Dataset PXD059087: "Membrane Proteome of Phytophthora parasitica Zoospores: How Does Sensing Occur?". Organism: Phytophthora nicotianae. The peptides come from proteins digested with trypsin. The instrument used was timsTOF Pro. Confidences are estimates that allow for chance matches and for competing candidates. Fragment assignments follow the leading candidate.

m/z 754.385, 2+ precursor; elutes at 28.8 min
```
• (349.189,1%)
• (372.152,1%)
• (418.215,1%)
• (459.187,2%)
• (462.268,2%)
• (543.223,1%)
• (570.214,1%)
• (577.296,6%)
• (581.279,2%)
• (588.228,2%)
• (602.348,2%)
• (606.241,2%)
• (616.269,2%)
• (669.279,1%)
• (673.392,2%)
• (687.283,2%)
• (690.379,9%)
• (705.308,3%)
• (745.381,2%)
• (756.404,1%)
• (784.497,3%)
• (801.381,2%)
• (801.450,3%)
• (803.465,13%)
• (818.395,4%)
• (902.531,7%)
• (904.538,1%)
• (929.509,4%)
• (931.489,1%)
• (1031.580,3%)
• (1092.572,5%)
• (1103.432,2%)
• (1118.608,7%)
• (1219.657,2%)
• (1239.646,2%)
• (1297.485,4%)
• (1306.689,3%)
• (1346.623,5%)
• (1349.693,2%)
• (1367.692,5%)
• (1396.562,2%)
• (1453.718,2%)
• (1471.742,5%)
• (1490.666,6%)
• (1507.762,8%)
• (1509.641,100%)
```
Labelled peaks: 349.189: y3 +SSR, 462.268: y4 +I, 577.296: y5 +D, 690.379: y6 +L, 803.465: y7 +L, 902.531: y8 +V, 1031.580: y9 +E, 1118.608: y10 +S, 1219.657: y11 +T, 1306.689: y12 +S, 606.241: b6, 705.308: b7 +V, 818.395: b8 +L, 372.152: b4-H2O, 459.187: b5-H2O, 588.228: b6-H2O, 745.381: precursor-H2O++, 1507.762: precursor
Top hit: SNSTSEVLLDISSR
Confidence in the match: secure, 99%
Could also be: none close
Mods: none
Calculated mass: 1506.7526 Da
Explained intensity: 31%
Bond coverage: 10 of 13
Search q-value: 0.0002
Observed mass: 1506.755 Da
Order not shown by the fragments: S1-N2, S12-R14